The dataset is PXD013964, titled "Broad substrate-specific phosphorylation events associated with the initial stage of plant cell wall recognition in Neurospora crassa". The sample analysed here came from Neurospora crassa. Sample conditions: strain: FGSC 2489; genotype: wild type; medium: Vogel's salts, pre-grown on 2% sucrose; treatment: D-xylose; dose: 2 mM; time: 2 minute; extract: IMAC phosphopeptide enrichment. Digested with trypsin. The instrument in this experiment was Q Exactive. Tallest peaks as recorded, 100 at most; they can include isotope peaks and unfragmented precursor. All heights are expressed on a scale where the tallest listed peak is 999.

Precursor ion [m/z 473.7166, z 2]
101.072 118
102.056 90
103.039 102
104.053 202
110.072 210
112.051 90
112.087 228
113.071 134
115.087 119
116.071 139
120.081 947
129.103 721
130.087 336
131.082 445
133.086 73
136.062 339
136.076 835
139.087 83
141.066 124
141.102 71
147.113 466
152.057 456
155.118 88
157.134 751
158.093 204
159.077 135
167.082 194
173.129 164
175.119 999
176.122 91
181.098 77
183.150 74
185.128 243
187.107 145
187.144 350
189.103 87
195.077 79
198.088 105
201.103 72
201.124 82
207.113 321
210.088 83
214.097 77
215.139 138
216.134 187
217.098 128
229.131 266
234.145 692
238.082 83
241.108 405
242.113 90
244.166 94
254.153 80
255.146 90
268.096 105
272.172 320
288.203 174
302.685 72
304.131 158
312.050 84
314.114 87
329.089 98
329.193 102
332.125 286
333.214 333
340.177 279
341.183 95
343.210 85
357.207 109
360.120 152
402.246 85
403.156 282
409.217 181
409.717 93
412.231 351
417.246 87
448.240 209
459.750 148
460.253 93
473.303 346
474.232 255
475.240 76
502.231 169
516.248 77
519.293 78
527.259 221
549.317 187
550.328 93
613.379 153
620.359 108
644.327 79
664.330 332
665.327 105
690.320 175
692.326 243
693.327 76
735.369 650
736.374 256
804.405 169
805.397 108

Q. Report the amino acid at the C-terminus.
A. Lysine (K).

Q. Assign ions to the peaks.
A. 147.113 -> y1; 234.145 -> y2; 333.214 -> y3; 448.240 -> y4; 185.128 -> b2; 129.103 -> y1-18; 130.087 -> y1-17; 216.134 -> y2-18; 664.330 -> y6-98; 735.369 -> y7-98; 254.153 -> b3-98; 516.248 -> b5-98; 157.134 -> a2; 120.081 -> imm F; 736.374 -> y7-98 isotope

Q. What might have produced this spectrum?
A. LAS[Phospho]FDVSK
Certainty: secure
Could also be: -